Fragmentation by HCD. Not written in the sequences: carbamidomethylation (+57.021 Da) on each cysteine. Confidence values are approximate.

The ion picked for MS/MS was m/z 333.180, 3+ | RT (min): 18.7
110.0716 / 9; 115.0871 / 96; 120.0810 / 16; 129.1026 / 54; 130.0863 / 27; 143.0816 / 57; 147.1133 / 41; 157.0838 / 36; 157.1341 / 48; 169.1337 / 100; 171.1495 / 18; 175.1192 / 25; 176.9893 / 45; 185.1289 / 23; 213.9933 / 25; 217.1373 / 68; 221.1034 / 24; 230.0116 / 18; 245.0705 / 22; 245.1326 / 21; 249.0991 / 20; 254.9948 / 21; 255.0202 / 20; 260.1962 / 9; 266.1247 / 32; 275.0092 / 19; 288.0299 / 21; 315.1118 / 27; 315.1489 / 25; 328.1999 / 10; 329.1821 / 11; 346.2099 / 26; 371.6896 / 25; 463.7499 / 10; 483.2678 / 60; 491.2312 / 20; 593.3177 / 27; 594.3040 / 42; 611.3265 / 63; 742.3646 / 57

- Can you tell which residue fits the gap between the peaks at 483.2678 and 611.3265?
  The gap amounts to 128.0587; the matching residue is glutamine (Q) at residue mass 128.0586.

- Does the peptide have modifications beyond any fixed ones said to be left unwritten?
  Modifications to report: none.

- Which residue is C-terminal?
  The residue is lysine (K).

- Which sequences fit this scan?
    AALMQHQAK (almost certain, 99%)

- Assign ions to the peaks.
  147.11 -> y1+ +K; 346.21 -> y3+ +QA; 483.27 -> y4+ +H; 611.33 -> y5+ +Q; 742.36 -> y6+ +M; 371.69 -> y6++; 463.75 -> y8++ +AL; 143.08 -> b2+ +AA; 129.10 -> y1-H2O+; 130.09 -> y1-NH3+; 328.20 -> y3-H2O+; 329.18 -> y3-NH3+; 594.30 -> y5-NH3+; 115.09 -> a2+; 110.07 -> H immonium

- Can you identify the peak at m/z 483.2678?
  It is y4+ at m/z 483.2678: the last 4 residues (HQAK), charge 1+.